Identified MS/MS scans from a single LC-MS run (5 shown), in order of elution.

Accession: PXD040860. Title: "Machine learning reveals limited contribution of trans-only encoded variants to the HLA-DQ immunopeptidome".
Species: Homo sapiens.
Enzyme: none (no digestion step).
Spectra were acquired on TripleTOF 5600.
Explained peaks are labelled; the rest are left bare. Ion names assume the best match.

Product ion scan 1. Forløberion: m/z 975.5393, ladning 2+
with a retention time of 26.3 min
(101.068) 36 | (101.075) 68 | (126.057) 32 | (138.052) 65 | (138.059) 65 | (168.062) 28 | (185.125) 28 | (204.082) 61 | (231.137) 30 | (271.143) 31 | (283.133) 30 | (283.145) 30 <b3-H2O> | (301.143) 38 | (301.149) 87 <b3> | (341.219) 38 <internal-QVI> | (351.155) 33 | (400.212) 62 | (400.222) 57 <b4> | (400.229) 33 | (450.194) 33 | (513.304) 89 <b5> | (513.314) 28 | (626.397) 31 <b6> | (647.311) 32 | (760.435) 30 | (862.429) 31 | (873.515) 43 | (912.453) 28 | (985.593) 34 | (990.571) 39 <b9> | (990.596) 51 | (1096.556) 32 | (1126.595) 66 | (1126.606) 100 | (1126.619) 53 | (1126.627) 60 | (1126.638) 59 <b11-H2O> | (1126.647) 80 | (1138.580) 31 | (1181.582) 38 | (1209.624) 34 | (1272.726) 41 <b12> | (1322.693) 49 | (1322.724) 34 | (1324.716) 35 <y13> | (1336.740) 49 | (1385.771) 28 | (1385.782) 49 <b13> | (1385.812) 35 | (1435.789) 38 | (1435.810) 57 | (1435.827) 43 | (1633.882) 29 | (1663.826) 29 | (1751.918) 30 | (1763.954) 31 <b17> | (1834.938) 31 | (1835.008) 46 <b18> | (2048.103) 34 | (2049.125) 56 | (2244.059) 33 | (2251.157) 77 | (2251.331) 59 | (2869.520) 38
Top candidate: TAQVIILNHPGQISAGYAP, 98%
Calculated mass: 1949.0371 Da
Backbone bonds with an ion: 9 of 18
Residues whose order the peaks leave open: T1-Q3, L7-H9, P10-Q12, S14-Y17

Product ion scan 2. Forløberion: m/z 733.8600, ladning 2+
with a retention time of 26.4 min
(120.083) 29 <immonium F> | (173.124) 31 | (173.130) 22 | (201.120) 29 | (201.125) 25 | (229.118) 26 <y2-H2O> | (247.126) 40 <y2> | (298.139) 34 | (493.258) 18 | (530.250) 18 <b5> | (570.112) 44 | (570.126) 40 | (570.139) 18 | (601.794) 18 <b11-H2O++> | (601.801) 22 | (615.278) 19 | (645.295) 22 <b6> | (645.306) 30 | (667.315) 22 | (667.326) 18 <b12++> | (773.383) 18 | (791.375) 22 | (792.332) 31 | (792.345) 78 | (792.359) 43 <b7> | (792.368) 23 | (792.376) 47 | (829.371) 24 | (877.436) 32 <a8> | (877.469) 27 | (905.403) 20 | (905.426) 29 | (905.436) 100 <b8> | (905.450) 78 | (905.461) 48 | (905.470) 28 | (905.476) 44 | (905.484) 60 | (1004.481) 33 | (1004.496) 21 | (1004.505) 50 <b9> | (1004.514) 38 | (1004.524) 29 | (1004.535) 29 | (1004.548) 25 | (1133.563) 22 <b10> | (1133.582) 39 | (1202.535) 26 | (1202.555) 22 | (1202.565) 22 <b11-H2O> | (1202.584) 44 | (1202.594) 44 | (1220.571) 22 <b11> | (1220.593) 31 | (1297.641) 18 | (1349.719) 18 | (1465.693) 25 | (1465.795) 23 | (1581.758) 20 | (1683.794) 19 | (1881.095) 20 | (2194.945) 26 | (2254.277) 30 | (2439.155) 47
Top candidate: NKGTEDFIVESLD, 99%
Calculated mass: 1465.6937 Da
Backbone bonds with an ion: 8 of 12
Residues whose order the peaks leave open: N1-E5

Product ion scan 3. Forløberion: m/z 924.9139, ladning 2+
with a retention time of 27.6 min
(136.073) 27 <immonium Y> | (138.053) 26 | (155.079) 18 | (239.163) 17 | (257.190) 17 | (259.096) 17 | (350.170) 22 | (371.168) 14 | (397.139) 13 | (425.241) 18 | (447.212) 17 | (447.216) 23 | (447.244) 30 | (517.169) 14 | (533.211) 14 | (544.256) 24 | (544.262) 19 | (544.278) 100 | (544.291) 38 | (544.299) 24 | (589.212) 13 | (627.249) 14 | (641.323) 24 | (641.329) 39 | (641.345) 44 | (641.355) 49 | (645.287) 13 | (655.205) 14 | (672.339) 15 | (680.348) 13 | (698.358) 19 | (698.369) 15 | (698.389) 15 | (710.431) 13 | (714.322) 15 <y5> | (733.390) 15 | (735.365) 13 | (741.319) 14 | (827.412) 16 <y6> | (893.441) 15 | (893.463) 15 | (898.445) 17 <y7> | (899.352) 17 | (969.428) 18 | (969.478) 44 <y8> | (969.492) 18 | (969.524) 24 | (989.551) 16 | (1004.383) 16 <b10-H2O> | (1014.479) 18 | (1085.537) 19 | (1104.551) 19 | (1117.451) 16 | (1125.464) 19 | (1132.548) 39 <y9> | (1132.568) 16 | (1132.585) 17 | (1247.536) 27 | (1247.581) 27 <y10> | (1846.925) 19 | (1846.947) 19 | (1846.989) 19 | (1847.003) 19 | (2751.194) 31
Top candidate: DTAGQEDYAAIRDNYF, 90%
Calculated mass: 1847.7962 Da
Backbone bonds with an ion: 6 of 15
Residues whose order the peaks leave open: D1-E6, R12-F16

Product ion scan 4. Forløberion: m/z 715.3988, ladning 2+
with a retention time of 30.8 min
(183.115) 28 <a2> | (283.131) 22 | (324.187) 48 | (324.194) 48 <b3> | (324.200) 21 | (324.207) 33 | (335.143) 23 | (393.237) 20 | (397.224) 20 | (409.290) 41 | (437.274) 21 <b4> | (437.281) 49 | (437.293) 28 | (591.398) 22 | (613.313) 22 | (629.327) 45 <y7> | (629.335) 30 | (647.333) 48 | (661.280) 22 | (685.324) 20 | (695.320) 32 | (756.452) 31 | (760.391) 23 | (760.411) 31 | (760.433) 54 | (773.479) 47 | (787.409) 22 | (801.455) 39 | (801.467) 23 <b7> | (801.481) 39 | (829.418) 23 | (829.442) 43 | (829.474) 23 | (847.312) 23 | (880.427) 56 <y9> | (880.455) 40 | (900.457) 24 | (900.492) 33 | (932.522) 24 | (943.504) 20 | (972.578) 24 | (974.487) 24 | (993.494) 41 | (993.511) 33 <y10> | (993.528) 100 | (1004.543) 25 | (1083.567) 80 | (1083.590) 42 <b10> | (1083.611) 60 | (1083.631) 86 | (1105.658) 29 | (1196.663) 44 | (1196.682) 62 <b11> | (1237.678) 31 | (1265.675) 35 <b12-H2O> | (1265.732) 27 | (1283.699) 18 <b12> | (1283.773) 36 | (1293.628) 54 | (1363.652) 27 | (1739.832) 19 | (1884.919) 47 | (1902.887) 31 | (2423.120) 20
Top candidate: [Gln->pyro-Glu]-QVIILNHPGQISAG, 99%
Calculated mass: 1428.7725 Da
Backbone bonds with an ion: 7 of 13
Residues whose order the peaks leave open: Q1-I3, N6-H7, P8-Q10, A13-G14

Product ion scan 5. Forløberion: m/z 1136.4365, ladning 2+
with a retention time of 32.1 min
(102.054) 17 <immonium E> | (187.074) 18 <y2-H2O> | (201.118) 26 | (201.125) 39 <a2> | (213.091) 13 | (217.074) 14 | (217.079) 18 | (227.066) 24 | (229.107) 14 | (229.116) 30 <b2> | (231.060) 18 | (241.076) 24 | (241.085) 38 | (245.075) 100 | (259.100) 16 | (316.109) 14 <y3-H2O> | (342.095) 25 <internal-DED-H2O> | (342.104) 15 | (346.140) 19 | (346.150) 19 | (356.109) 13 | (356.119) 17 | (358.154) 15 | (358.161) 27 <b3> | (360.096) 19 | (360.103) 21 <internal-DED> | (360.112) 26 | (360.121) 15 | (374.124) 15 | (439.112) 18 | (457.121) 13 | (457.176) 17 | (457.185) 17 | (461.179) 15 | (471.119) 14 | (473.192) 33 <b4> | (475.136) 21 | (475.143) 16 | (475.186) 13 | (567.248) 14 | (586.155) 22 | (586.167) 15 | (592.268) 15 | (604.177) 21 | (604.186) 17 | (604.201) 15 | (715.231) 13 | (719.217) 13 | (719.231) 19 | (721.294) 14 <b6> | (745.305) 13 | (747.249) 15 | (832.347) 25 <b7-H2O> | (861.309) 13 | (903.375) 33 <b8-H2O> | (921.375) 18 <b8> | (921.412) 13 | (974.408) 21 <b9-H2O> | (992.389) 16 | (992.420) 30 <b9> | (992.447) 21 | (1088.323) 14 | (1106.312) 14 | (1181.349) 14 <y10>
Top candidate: DLEDFTEAAVDEDDEDEEEG, 90%
Calculated mass: 2270.8346 Da
Backbone bonds with an ion: 7 of 19
Residues whose order the peaks leave open: D1-L2, F5-T6, E7-A8, D11-G20